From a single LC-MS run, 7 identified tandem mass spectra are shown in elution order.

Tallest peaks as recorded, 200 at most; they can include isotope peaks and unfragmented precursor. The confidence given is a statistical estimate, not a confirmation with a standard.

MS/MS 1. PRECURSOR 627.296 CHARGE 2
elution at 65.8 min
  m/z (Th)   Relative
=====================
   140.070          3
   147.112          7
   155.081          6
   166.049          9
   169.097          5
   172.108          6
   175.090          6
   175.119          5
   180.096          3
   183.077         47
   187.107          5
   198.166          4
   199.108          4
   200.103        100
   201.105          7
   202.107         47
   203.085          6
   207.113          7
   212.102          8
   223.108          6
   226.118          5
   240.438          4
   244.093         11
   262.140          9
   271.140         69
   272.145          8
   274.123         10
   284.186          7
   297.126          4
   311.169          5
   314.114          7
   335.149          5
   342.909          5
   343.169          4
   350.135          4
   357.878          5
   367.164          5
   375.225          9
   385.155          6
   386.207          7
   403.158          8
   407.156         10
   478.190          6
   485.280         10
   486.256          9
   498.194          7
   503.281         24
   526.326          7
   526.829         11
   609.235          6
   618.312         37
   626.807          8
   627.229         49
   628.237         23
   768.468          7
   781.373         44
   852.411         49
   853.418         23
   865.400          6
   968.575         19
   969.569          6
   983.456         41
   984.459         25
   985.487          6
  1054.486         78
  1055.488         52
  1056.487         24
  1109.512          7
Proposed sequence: AQAMAYDQIDK
Confidence: very high, 99%
Calculated mass: 1252.5758 Da
Bond coverage: 9 of 10
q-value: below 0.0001
Taxon: Bdellovibrio bacteriovorus
Peaks accounted for: 147.112: y1, 172.108: a2, 175.090: int(AM-CO), 183.077: b2-NH3, 200.103: b2, 201.105: b2 M+1, 203.085: int(AM), 244.093: int(DQ), 262.140: y2, 271.140: b3, 272.145: b3 M+1, 274.123: int(AMA), 350.135: int(AYD), 375.225: y3, 385.155: b4-NH3, 407.156: int(YDQ), 478.190: int(AYDQ), 486.256: y4-NH3, 503.281: y4, 618.312: y5, 781.373: y6, 852.411: y7, 853.418: y7 M+1, 983.456: y8, 984.459: y8 M+1, 1054.486: y9, 1055.488: y9 M+1, 1056.487: y9 M+2

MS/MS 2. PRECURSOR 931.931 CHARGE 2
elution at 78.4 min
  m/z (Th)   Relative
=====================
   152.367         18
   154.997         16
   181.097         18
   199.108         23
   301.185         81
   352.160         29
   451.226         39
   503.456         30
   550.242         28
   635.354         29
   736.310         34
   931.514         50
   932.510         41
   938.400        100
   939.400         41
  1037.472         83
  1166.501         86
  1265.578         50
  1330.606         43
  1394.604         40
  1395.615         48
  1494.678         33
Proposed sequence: GNPTVEVEVTTADGNM[Oxidation]GR
Confidence: high, 90%
Calculated mass: 1861.8476 Da
Bond coverage: 7 of 17
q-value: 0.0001
Taxon: Bdellovibrio bacteriovorus
Peaks accounted for: 181.097: int(PT-H2O), 199.108: int(PT), 352.160: b4-H2O, 451.226: b5-H2O, 550.242: y5, 736.310: y7, 938.400: y9, 939.400: y9 M+1, 1037.472: y10, 1166.501: y11, 1265.578: y12, 1394.604: y13, 1395.615: y13 M+1

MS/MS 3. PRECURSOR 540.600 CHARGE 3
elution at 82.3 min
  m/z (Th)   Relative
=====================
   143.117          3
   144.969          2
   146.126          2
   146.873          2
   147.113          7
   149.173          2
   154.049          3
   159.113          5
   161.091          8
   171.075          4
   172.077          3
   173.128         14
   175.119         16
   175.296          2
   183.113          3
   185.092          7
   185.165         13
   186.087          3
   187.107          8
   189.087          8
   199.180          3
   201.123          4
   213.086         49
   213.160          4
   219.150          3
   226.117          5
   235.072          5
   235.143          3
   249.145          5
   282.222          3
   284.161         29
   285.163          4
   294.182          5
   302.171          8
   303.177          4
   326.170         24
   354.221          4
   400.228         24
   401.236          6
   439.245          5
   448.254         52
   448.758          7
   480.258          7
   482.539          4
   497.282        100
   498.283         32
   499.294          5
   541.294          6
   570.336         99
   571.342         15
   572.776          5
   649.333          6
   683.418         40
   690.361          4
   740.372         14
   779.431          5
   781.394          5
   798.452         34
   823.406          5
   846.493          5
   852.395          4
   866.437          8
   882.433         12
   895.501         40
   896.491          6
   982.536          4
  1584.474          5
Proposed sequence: TSLVFGQM[Oxidation]NEPPGAR
Confidence: very high, 99%
Calculated mass: 1618.7773 Da
Bond coverage: 7 of 14
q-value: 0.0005
Taxon: Bdellovibrio bacteriovorus
Peaks accounted for: 161.091: a2, 171.075: b2-H2O, 175.119: y1, 189.087: b2, 226.117: int(PGA), 249.145: y5++, 284.161: b3-H2O, 285.163: b3-H2O M+1, 302.171: b3, 303.177: b3 M+1, 400.228: y4, 401.236: b4, 480.258: y5-NH3, 497.282: y5, 498.283: y5 M+1, 740.372: y7, 823.406: y8-CH4SO
Likely co-fragmented peptide: VSPDLPNALR (2+, m/z 541.30): 187.107: b2, 570.336: y5, 683.418: y6, 895.501: y8, 982.536: y9

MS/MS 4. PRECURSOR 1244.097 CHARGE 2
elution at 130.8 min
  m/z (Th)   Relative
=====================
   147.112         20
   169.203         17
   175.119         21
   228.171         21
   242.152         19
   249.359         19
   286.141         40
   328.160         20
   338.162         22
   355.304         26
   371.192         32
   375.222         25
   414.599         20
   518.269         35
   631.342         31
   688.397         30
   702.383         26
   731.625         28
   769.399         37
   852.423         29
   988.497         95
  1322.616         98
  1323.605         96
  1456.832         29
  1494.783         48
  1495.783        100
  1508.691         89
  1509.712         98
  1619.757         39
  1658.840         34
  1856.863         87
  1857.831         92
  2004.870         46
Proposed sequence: LGAELFGYQSVSDDTTDVTEALR
Confidence: high, 90%
Calculated mass: 2486.1813 Da
Bond coverage: 7 of 22
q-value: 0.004
Taxon: Bdellovibrio bacteriovorus
Peaks accounted for: 175.119: y1, 242.152: b3, 371.192: b4, 631.342: b6, 688.397: y6, 988.497: y9-NH3, 1322.616: y12, 1508.691: y14, 1619.757: y15-NH3, 1856.863: y17

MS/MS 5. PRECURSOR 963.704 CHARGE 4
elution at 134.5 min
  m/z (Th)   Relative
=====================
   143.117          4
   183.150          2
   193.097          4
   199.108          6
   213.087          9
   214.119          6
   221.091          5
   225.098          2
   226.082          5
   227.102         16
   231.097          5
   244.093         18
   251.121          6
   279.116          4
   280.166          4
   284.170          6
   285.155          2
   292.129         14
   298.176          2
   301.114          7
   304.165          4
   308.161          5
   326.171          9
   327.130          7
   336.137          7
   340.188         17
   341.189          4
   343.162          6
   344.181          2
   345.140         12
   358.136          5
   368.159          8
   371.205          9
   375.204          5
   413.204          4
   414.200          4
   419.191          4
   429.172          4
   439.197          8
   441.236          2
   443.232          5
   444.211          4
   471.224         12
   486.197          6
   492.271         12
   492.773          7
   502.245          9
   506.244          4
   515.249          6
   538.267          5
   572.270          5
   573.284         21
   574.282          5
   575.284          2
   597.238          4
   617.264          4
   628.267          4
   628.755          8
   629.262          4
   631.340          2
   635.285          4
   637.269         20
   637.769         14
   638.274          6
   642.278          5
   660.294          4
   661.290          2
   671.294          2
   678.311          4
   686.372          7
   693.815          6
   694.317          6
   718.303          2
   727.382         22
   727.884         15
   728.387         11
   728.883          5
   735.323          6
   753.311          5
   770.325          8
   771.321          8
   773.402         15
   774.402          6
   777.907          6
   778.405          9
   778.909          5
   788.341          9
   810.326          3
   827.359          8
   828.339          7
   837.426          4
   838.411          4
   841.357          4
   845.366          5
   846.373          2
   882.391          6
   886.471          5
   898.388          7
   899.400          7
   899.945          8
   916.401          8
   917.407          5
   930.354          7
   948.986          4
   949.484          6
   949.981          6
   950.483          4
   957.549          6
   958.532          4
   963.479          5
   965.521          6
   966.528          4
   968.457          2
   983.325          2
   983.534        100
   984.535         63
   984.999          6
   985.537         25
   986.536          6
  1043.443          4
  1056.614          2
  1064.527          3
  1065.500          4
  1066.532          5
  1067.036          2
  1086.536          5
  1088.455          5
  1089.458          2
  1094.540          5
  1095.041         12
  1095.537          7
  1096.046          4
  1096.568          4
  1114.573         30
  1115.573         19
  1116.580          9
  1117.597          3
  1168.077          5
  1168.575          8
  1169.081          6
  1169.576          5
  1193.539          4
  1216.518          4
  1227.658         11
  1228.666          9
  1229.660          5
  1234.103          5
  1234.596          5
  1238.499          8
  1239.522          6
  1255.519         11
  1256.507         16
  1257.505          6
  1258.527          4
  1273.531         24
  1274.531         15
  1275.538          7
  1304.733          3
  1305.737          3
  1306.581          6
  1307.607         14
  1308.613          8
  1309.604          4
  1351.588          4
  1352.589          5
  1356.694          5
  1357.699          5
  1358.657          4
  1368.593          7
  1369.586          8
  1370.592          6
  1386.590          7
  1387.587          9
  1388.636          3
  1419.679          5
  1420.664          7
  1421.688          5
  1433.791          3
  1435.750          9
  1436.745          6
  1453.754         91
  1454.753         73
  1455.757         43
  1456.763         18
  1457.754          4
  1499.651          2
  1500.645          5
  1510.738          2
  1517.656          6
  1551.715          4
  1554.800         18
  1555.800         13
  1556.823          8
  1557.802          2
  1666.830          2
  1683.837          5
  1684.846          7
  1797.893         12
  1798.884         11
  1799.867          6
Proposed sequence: ETLSDNQGAGDQGLMFGYAVNETPELMPLSIAMSHK
Confidence: very high, 99%
Calculated mass: 3850.7852 Da
Bond coverage: 27 of 35
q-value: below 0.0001
Taxon: Bdellovibrio bacteriovorus
Peaks accounted for: 193.097: int(GY-CO), 199.108: int(TP), 213.087: b2-H2O, 214.119: int(VN), 221.091: int(GY), 225.098: int(SH), 227.102: int(PE), 231.097: b2, 244.093: int(DQ), 251.121: int(MF-CO), 279.116: int(MF), 280.166: int(PLS-H2O), 284.170: y2, 285.155: int(AVN), 292.129: int(GYA), 298.176: int(PLS), 301.114: int(GDQ), 326.171: b3-H2O, 327.130: int(NET-H2O), 336.137: int(MFG), 340.188: int(PEL), 341.189: int(PEL) M+1, 343.162: int(VNE), 344.181: b3, 345.140: int(NET), 358.136: int(DNQ), 368.159: int(FGY), 371.205: y3, 413.204: b4-H2O, 414.200: int(DQGL), 439.197: int(FGYA), 441.236: int(TPEL), 444.211: int(VNET), 471.224: int(PELM), 492.271: y9++, 492.773: y9++ M+1, 502.245: y4, 573.284: y5, 574.282: y5 M+1, 575.284: y5 M+2, 642.278: b6-H2O, 660.294: b6, 686.372: y6, 727.382: y13++, 727.884: y13++ M+1, 728.387: y13++ M+2, 728.883: y13++ M+3, 770.325: b7-H2O, 771.321: b7-H2O M+1, 773.402: y7, 774.402: y7 M+1, 777.907: y14++, 778.405: y14++ M+1, 778.909: y14++ M+2, 788.341: b7, 827.359: b8-H2O, 828.339: b8-NH3, 845.366: b8, 846.373: b8 M+1, 886.471: y8, 898.388: b9-H2O, 916.401: b9, 917.407: b9 M+1, 948.986: y17++, 949.484: y17++ M+1, 949.981: y17++ M+2, 950.483: y17++ M+3, 965.521: y9-H2O, 966.528: y9-H2O M+1, 983.534: y9, 984.535: y9 M+1, 985.537: y9 M+2, 986.536: y9 M+3, 1088.455: b11, 1089.458: b11 M+1, 1094.540: y20++, 1095.041: y20++ M+1, 1095.537: y20++ M+2, 1096.046: y20++ M+3, 1096.568: y10-H2O, 1114.573: y10, 1115.573: y10 M+1, 1116.580: y10 M+2, 1168.077: y21++, 1168.575: y21++ M+1, 1169.081: y21++ M+2, 1169.576: y21++ M+3, 1216.518: b12, 1227.658: y11, 1228.666: y11 M+1, 1229.660: y11 M+2, 1255.519: b13-H2O, 1256.507: b13-NH3, 1257.505: b13-NH3 M+1, 1273.531: b13, 1274.531: b13 M+1, 1275.538: b13 M+2, 1356.694: y12, 1357.699: y12 M+1, 1368.593: b14-H2O, 1369.586: b14-NH3, 1370.592: b14-NH3 M+1, 1435.750: y13-H2O, 1436.745: y13-H2O M+1, 1453.754: y13, 1454.753: y13 M+1, 1455.757: y13 M+2, 1456.763: y13 M+3, 1499.651: b15-H2O, 1500.645: b15-NH3, 1517.656: b15, 1554.800: y14, 1555.800: y14 M+1, 1666.830: y15-NH3, 1683.837: y15, 1684.846: y15 M+1, 1797.893: y16, 1798.884: y16 M+1

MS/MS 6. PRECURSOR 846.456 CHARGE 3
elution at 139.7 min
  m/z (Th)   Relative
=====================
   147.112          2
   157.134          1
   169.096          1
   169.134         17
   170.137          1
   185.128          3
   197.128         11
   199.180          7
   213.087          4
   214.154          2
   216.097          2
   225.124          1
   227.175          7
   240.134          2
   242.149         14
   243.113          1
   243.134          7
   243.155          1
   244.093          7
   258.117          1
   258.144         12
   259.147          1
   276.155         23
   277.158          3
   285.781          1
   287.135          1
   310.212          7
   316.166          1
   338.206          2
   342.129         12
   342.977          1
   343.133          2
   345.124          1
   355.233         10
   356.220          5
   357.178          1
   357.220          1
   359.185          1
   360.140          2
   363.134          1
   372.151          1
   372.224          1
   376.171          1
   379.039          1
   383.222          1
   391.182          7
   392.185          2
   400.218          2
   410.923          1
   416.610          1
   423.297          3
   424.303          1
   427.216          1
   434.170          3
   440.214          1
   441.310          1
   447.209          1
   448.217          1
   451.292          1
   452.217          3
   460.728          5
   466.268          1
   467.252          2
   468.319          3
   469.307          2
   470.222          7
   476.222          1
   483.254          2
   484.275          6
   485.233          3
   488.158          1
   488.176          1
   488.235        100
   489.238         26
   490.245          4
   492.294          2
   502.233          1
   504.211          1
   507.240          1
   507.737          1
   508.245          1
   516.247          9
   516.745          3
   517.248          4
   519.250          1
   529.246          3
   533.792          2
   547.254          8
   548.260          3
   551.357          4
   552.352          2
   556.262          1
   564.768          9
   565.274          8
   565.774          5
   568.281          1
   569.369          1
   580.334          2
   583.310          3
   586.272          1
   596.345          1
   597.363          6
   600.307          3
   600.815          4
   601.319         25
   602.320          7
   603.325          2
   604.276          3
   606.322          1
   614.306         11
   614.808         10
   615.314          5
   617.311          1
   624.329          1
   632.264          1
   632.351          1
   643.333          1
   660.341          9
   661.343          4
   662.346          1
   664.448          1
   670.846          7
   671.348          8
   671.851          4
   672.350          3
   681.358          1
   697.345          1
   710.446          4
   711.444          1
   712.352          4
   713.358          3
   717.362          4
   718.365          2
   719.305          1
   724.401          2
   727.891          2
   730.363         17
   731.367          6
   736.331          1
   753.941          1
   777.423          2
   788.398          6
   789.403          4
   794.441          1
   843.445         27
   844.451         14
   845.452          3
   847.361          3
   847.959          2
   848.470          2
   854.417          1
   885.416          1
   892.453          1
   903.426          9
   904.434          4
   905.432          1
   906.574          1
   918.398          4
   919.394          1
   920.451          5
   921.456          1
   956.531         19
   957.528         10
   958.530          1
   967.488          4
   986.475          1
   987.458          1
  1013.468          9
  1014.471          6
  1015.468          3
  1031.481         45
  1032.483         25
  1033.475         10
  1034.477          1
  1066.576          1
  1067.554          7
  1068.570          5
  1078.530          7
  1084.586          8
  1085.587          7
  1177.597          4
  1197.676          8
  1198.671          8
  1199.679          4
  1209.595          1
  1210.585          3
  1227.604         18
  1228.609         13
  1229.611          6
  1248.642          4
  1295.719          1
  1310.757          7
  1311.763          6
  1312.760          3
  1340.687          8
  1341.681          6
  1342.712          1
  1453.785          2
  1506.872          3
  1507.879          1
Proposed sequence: IASGAM[Oxidation]LGADQPVILQLLEIPDEK
Confidence: very high, 99%
Calculated mass: 2536.3458 Da
Bond coverage: 19 of 23
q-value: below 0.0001
Taxon: Bdellovibrio bacteriovorus
Peaks accounted for: 147.112: y1, 157.134: a2, 169.134: int(PV-CO), 170.137: int(PV-CO) M+1, 185.128: b2, 197.128: int(PV), 199.180: int(IL-CO), 213.087: int(PD), 214.154: int(LQ-CO), 216.097: int(ASG), 225.124: int(LE-H2O), 227.175: int(IL), 242.149: int(LQ), 243.134: int(LE), 243.155: int(LQ) M+1, 244.093: int(DQ), 258.144: y2-H2O, 259.147: y2-H2O M+1, 276.155: y2, 277.158: y2 M+1, 287.135: int(ASGA), 310.212: int(PVI), 338.206: int(LLE-H2O), 342.129: int(PDE), 343.133: int(PDE) M+1, 355.233: int(ILQ), 356.220: int(LLE), 357.178: int(LGAD), 357.220: int(LLE) M+1, 363.134: int(SGAM[Oxidation]), 372.151: int(GADQ), 372.224: a5, 391.182: y3, 392.185: y3 M+1, 400.218: b5, 423.297: int(PVIL), 424.303: int(PVIL) M+1, 440.214: int(DQPV), 468.319: int(ILQL), 470.222: y4-H2O, 483.254: b6-CH4SO, 484.275: int(QLLE), 488.235: y4, 489.238: y4 M+1, 490.245: y4 M+2, 529.246: b6-H2O, 533.792: y9-H2O++, 547.254: b6, 548.260: b6 M+1, 551.357: int(PVILQ), 583.310: y5-H2O, 601.319: y5, 602.320: y5 M+1, 603.325: y5 M+2, 660.341: b7, 661.343: b7 M+1, 662.346: b7 M+2, 712.352: y6-H2O, 713.358: y6-H2O M+1, 717.362: b8, 718.365: b8 M+1, 724.401: b9-CH4SO, 730.363: y6, 731.367: y6 M+1, 753.941: y13++, 788.398: b9, 789.403: b9 M+1, 843.445: y7, 844.451: y7 M+1, 845.452: y7 M+2, 885.416: b10-H2O, 903.426: b10, 904.434: b10 M+1, 905.432: b10 M+2, 956.531: y8, 957.528: y8 M+1, 958.530: y8 M+2, 967.488: b11-CH4SO, 1013.468: b11-H2O, 1014.471: b11-H2O M+1, 1015.468: b11-H2O M+2, 1031.481: b11, 1032.483: b11 M+1, 1066.576: y9-H2O, 1067.554: y9-NH3, 1084.586: y9, 1085.587: y9 M+1, 1197.676: y10, 1198.671: y10 M+1, 1199.679: y10 M+2, 1209.595: b13-H2O, 1210.585: b13-NH3, 1227.604: b13, 1228.609: b13 M+1, 1229.611: b13 M+2, 1310.757: y11, 1311.763: y11 M+1, 1312.760: y11 M+2, 1340.687: b14, 1341.681: b14 M+1, 1506.872: y13, 1507.879: y13 M+1

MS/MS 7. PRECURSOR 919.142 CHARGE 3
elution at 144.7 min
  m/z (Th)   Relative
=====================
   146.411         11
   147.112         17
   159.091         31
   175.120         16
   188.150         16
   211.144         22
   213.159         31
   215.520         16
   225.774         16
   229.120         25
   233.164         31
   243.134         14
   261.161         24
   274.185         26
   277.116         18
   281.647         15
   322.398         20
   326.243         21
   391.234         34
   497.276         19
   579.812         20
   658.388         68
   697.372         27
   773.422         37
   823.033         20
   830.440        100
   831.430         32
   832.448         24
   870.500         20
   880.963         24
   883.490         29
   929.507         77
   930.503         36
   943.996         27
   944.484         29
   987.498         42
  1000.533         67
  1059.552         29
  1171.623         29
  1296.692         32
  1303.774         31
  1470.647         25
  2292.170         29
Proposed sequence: IVIYDFGGGTFDVSILEVGDGVVEVR
Confidence: high, 90%
Calculated mass: 2754.4116 Da
Bond coverage: 9 of 25
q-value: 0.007
Taxon: Bdellovibrio bacteriovorus
Peaks accounted for: 175.120: y1, 213.159: b2, 274.185: y2, 326.243: b3, 658.388: y6, 773.422: y7, 830.440: y8, 929.507: y9, 930.503: y9 M+1, 1171.623: y11

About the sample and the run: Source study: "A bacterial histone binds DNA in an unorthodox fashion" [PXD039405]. Recorded for this sample: organism: Bdellovibrio bacteriovorus; material: cells; extract: whole cell extract; method: Q Exactive, HCD, 120 min gradient. Proteolysis: trypsin. The fragmentation method was HCD.